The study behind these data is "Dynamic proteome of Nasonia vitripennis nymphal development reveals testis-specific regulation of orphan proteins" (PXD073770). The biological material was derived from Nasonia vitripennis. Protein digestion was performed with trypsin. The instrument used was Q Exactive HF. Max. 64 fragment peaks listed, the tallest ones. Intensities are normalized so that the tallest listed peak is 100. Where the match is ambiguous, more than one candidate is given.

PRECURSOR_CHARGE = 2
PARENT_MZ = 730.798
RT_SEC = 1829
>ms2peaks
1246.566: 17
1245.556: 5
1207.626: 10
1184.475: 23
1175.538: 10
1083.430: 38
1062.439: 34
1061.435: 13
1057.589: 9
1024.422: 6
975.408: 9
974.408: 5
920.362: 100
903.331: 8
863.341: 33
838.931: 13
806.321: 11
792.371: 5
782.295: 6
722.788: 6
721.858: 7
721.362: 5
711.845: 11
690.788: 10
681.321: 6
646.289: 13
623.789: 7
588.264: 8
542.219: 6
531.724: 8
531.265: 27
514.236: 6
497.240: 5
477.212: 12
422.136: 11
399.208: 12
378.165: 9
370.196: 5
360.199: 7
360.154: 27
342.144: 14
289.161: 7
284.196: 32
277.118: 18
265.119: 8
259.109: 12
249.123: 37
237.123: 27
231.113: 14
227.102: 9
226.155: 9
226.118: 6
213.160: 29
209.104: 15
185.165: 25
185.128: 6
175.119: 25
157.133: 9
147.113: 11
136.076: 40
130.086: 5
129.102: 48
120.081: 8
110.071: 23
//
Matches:
- EFTYGGC[+57.0215]DGNANR (0.99)
Mods: carbamidomethylation on C7; Molecular formula: C59H85N19O23S; Bonds covered: 10 of 12; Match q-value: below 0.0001
Peak annotations:
- 920.36: y9
- 136.08: imm Y
- 1083.43: y10
- 249.12: a2
- 863.34: y8
- 360.15: b3-H2O
- 531.27: y5
- 237.12: TY-CO internal
- 175.12: y1
- 1184.48: y11
- 277.12: b2
- 646.29: y6
- 259.11: b2-H2O
- 806.32: y7
- 378.17: b3
- 120.08: imm F
- 903.33: y9-NH3
- 265.12: TY internal
- 360.20: y3
- 289.16: y2
- 514.24: y5-NH3
- 542.22: y10++